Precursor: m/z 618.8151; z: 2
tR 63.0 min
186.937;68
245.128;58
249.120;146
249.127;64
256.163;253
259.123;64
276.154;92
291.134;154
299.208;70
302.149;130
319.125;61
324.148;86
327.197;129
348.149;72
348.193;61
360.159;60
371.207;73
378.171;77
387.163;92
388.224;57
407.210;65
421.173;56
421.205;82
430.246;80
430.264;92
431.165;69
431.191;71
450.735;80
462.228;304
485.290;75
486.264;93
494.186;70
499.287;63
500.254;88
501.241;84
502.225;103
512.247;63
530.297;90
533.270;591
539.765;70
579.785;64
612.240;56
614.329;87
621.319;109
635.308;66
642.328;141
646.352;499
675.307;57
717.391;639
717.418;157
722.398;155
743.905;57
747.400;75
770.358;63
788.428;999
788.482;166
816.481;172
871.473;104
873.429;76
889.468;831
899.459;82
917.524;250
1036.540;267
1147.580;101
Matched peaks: y2 276.154, y3 462.228, y4 533.270, y5 646.352, y6 717.391, y7 788.428, y8 889.468, y9 1036.540, b3 348.149, y2-NH3 259.123, y8-H2O 871.473, y10-H2O 1147.580, b4-H2O 431.191, b5-H2O 502.225, FT internal 249.120, AAL internal 256.163, LAW internal 371.207, AWE internal 387.163
Ranked matches:
1) AEFTAALAWEK | 0.99
Formula: C58H85N13O17
Monoisotopic mass: 1235.6186 Da
Mass error: -2.4 ppm
Share of listed intensity explained: 56%
Order not fixed by the main ion series: A1-E2, E10-K11

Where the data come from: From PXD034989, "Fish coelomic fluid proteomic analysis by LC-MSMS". The digesting enzyme was trypsin. Instrument: timsTOF Pro.